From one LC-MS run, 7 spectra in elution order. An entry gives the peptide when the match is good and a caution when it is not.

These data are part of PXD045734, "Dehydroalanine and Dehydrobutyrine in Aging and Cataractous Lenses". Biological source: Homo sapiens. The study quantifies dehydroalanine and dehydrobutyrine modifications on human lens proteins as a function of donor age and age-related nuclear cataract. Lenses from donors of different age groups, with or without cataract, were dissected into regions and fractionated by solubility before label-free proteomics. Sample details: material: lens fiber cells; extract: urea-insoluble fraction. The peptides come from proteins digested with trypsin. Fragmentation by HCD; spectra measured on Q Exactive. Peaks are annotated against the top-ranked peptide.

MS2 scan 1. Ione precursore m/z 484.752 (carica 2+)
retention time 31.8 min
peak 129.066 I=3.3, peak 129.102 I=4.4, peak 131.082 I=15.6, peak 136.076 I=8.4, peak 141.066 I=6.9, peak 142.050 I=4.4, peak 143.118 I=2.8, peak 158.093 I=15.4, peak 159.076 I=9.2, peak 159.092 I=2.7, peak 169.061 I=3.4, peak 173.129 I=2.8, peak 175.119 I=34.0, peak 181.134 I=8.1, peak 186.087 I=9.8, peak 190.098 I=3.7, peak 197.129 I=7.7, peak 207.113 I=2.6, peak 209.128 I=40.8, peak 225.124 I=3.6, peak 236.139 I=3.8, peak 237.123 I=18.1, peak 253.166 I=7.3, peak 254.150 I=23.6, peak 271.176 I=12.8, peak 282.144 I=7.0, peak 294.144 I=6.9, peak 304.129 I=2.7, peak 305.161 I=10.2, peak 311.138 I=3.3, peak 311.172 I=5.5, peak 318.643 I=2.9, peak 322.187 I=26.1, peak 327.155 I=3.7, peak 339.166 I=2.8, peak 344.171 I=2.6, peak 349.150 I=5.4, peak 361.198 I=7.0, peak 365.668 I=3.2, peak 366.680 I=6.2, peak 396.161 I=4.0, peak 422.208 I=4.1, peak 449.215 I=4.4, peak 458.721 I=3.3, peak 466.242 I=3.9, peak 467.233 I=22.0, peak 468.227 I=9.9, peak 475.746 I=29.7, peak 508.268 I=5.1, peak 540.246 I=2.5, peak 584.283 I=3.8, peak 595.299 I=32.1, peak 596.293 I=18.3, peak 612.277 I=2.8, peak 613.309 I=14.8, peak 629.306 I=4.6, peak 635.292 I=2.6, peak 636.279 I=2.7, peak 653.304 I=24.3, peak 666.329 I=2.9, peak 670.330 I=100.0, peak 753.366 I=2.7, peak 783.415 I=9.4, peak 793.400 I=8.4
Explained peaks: 175.119 y1 +R, 322.187 y2 +F, 613.309 y4 +QY, 670.330 y5 +G, 783.415 y6 +L, 186.087 b1 +(cam)-Q, 305.161 y2-NH3, 468.227 y3-NH3, 595.299 y4-H2O, 653.304 y5-NH3, 327.155 y5-NH3²⁺, 282.144 b2-NH3, 339.166 b3-NH3, 466.242 b4-H2O, 629.306 b5-H2O, 158.093 a1, 271.176 a2, 475.746 parent-H2O²⁺, 311.138 int YF, 349.150 int GQY, 136.076 immonium Y
Assignment: (cam)-QLGQYFR
Confidence: 0.90
Formula: C44H65N13O12
Neutral mass: 967.489 Da

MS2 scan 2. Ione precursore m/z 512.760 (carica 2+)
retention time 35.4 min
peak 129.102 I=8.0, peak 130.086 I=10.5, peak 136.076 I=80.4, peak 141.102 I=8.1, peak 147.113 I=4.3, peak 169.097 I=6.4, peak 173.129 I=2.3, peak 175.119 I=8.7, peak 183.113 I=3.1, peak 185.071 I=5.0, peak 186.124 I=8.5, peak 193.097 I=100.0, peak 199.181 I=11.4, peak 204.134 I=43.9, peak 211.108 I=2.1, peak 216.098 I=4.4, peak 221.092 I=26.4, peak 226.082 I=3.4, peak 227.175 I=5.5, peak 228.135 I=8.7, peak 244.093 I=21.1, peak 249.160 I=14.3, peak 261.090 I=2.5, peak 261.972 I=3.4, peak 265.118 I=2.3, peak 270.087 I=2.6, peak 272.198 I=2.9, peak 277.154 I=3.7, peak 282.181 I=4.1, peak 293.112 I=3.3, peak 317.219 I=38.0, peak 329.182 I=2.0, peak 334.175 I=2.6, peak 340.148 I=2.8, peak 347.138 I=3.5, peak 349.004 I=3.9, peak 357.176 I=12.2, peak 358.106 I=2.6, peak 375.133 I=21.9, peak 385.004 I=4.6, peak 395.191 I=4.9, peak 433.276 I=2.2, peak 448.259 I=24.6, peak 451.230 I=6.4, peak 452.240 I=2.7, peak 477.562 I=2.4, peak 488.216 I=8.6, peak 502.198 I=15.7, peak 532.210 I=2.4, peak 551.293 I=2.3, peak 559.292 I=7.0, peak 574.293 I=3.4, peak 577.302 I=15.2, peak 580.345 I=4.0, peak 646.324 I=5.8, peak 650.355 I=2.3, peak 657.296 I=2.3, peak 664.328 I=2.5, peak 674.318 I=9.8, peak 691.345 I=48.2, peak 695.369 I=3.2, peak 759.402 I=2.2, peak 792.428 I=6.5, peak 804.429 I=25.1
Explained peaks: 147.113 y1 +K, 448.259 y3 +M(cam)L, 577.302 y4 +E, 691.345 y5 +N, 804.429 y6 +I, 221.092 b2 +GY, 334.175 b3 +I, 129.102 y1-H2O, 130.086 y1-NH3, 559.292 y4-H2O, 674.318 y5-NH3, 193.097 a2, 216.098 int NE-CO, 226.082 int NE-H2O, 228.135 int IN, 244.093 int NE, 249.160 int YI-CO, 277.154 int YI, 357.176 int INE, 136.076 immonium Y
Assignment: GYINEM(cam)LK
Confidence: 0.30
Not ruled out: GYINEMLK(cam) 0.30
The site of the modification is ambiguous.
Neutral mass: 1023.505 Da

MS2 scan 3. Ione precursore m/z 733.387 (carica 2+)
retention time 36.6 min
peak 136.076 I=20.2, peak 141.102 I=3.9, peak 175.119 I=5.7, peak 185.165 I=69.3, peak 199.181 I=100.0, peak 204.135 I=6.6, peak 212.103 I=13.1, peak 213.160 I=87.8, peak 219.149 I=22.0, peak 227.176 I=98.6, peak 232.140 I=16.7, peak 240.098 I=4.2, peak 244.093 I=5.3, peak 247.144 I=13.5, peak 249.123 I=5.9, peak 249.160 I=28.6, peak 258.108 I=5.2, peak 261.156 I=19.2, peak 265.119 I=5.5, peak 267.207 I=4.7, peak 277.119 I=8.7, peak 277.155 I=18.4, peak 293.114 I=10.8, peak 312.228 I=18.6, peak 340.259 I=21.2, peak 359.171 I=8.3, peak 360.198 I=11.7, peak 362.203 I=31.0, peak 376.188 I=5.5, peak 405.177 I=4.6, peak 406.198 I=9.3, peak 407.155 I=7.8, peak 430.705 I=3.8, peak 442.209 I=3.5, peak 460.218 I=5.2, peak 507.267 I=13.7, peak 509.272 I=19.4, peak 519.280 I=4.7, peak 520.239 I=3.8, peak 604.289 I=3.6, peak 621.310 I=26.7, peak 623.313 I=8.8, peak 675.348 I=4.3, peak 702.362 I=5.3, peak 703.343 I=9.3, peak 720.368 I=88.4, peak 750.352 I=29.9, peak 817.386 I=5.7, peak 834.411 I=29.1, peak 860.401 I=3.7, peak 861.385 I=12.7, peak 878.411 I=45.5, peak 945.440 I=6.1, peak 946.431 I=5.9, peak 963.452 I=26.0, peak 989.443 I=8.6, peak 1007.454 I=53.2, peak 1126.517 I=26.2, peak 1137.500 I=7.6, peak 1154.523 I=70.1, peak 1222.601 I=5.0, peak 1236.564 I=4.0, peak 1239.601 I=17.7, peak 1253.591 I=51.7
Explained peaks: none
Assignment: no confident match
Neutral mass: 1464.759 Da

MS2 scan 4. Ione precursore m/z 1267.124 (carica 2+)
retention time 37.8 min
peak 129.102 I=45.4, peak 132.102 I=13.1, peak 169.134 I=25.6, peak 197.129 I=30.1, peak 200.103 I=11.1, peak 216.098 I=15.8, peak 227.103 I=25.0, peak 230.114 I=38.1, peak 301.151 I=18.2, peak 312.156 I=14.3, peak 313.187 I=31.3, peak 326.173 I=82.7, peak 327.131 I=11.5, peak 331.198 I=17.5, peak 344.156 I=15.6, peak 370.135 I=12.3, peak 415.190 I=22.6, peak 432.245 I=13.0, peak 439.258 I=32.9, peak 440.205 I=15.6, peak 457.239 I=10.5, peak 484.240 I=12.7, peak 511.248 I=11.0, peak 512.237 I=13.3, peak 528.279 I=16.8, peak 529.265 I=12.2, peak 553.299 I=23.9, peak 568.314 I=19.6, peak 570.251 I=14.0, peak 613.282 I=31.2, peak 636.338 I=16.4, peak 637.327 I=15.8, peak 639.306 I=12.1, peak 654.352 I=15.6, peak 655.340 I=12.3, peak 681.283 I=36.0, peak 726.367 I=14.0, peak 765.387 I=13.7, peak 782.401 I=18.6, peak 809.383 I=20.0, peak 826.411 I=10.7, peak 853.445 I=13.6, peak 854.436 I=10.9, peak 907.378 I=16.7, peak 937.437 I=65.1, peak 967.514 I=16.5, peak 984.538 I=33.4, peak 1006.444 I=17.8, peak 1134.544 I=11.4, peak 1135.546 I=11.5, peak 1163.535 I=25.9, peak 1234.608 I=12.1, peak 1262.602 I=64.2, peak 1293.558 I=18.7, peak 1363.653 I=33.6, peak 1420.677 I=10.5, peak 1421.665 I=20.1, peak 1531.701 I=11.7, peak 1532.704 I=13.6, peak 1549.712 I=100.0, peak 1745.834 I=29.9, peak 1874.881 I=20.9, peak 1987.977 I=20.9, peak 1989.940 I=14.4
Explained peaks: 132.102 y1 +L, 331.198 y3 +QA, 432.245 y4 +T, 984.538 y9, 568.314 b6, 655.340 b7 +S, 826.411 b9 +NG, 937.437 b10 +Q(-nh3), 1163.535 b12 +PE, 1262.602 b13 +V, 1363.653 b14 +T, 1420.677 b15 +G, 1549.712 b16 +E, 1745.834 b18 +PV, 1874.881 b19 +E, 1987.977 b20 +L, 313.187 y3-H2O, 528.279 y5-H2O, 529.265 y5-NH3, 967.514 y9-NH3, 637.327 b7-H2O, 809.383 b9-NH3, 1531.701 b16-H2O, 1532.704 b16-NH3, 1135.546 a12, 1234.608 a13, 169.134 int PV-CO, 197.129 int PV, 200.103 int QA, 216.098 int NT, 227.103 int PE, 230.114 int TQ, 301.151 int VSN, 312.156 int PDV, 326.173 int PEV, 344.156 int NTQ, 370.135 int SNGQ(-nh3), 439.258 int PVEL, 457.239 int LNTQ, 484.240 int PEVTG, 553.299 int PVELN, 570.251 int PDVSNG, 613.282 int PEVTGE, 654.352 int PVELNT
Assignment: GAKPDVSNGQ(-nh3)PEVTGEPVELNTQAL
Confidence: 0.60
Not ruled out: GAKPDVSN(-nh3)GQPEVTGEPVELNTQAL 0.15
The site of the modification is ambiguous.
Neutral mass: 2532.233 Da

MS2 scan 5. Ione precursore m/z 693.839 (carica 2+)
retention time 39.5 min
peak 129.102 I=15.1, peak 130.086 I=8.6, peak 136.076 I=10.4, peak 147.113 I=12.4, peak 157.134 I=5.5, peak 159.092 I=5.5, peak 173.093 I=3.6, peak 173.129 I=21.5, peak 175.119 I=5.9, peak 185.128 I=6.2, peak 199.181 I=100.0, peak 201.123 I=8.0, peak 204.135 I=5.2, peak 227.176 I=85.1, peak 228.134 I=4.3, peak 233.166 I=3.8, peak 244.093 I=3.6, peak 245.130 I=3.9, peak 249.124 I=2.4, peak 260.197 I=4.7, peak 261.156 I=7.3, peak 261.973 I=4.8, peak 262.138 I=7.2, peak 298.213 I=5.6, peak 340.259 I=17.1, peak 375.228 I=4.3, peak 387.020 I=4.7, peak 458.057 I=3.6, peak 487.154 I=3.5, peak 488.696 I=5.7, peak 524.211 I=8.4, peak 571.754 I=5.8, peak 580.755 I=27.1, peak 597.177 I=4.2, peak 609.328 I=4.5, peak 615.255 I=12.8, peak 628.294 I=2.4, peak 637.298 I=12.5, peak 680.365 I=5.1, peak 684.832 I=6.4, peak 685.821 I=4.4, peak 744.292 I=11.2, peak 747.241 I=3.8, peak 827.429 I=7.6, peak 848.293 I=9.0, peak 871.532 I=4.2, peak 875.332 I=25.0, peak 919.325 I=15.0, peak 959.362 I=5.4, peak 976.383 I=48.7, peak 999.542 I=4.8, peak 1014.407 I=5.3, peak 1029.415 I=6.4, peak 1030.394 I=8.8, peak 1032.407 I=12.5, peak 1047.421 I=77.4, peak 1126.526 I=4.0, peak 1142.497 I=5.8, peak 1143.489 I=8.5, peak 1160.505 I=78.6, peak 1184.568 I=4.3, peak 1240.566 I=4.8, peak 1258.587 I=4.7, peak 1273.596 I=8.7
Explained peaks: 147.113 y1 +K, 204.135 y2 +G, 261.156 y3 +G, 744.292 y7, 875.332 y8 +M, 976.383 y9 +T, 488.696 y9²⁺, 1047.421 y10 +A, 524.211 y10²⁺, 1160.505 y11 +L, 580.755 y11²⁺, 1273.596 y12 +L, 637.298 y12²⁺, 227.176 b2 +LL, 340.259 b3 +L, 1126.526 b10, 1240.566 b12 +GG, 129.102 y1-H2O, 130.086 y1-NH3, 959.362 y9-NH3, 1029.415 y10-H2O, 1030.394 y10-NH3, 1142.497 y11-H2O, 1143.489 y11-NH3, 571.754 y11-H2O²⁺, 628.294 y12-H2O²⁺, 199.181 a2, 684.832 parent-H2O²⁺, 157.134 int LA-CO, 173.093 int AT, 185.128 int LA, 298.213 int LLA
Assignment: LLLATMESMNGGK and a sodium ion in place of a proton (+21.982 Da), position not fixed by the fragments
Confidence: 0.90
Neutral mass: 1385.663 Da

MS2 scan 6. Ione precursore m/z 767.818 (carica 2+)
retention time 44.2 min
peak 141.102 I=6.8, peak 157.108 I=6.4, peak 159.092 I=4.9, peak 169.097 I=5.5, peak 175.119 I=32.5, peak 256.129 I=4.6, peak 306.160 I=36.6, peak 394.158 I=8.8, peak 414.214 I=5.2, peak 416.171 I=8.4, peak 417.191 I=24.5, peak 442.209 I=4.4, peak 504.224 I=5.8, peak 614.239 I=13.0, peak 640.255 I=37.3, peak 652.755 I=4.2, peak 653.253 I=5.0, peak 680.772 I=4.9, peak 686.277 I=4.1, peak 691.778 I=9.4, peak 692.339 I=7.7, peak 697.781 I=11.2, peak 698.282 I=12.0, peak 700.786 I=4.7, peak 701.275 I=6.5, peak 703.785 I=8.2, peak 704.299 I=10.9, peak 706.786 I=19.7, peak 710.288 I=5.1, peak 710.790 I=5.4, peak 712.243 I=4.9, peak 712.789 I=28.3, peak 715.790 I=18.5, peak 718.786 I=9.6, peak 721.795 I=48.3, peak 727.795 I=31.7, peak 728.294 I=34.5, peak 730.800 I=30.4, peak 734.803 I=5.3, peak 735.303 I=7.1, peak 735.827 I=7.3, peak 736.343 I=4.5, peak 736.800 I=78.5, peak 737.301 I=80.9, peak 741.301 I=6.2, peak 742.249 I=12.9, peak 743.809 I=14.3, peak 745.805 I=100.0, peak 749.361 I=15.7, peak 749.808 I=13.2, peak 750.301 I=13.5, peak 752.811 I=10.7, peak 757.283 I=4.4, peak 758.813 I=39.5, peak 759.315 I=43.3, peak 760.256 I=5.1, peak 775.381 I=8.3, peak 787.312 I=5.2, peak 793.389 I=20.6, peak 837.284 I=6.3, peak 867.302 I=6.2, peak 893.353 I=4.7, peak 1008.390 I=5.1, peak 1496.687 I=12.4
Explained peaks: 175.119 y1 +R, 306.160 y2 +M, 692.339 y6, 793.389 y7 +T, 640.255 y10²⁺ +WFD(ca), 169.097 b2 +AP, 256.129 b3 +S, 442.209 b4 +W, 742.249 b6 +FD(ca), 157.108 y1-H2O, 417.191 y3-H2O, 504.224 y4-H2O, 775.381 y7-H2O, 141.102 a2, 414.214 a4, 758.813 parent-H2O²⁺, 159.092 immonium W, 759.315 parent-H2O²⁺ M+1
Assignment: APSWFDTGLSEMR with a calcium ion in place of two protons (+37.947 Da) (unlocalised)
Confidence: 0.90
Neutral mass: 1533.621 Da

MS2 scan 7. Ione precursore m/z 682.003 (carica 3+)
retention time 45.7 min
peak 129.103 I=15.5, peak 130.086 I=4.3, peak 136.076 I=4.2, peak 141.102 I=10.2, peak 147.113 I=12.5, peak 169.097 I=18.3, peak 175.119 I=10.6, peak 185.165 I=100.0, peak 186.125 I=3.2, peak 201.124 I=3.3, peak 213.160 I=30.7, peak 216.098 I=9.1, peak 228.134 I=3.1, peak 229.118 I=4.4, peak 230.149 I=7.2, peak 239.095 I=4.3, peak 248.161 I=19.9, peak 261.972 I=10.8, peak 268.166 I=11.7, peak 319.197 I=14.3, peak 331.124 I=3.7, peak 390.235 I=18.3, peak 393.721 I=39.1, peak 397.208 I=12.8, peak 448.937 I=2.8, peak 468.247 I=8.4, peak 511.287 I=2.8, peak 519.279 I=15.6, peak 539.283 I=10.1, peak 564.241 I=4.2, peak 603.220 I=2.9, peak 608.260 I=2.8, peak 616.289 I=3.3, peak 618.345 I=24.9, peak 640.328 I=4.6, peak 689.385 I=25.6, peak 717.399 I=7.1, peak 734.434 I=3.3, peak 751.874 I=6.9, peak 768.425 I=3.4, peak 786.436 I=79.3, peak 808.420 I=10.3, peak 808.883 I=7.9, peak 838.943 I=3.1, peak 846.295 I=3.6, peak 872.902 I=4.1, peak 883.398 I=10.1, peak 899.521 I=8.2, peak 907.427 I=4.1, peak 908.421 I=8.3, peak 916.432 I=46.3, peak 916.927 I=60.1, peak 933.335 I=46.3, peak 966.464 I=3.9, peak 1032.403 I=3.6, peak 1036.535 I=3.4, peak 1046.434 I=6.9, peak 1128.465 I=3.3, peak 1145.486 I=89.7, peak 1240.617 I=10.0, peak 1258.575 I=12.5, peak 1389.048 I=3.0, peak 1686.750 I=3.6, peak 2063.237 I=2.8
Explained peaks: 147.113 y1 +K, 248.161 y2 +T, 319.197 y3 +A, 390.235 y4 +A, 519.279 y5 +E, 618.345 y6 +V, 689.385 y7 +A, 786.436 y8 +P, 393.721 y8²⁺, 899.521 y9 +L, 1036.535 y10 +D(na), 1240.617 y12 +GF, 808.883 y15²⁺ +DNF, 916.432 y17²⁺ +SQ, 213.160 b2 +LV, 1145.486 b10, 1258.575 b11 +L, 129.103 y1-H2O, 130.086 y1-NH3, 230.149 y2-H2O, 768.425 y8-H2O, 907.427 y17-H2O²⁺, 1128.465 b10-NH3, 185.165 a2, 141.102 int PA-CO, 169.097 int PA, 201.124 int VE-CO, 216.098 int SQ, 229.118 int VE, 268.166 int PAV, 331.124 int SQD, 397.208 int PAVE, 468.247 int PAVEA, 539.283 int PAVEAA, 916.927 y17²⁺ M+1
Assignment: LVSQDNFGFDLPAVEAATK + a sodium ion in place of a proton (+21.982 Da) (site open)
Confidence: 0.90
Neutral mass: 2042.987 Da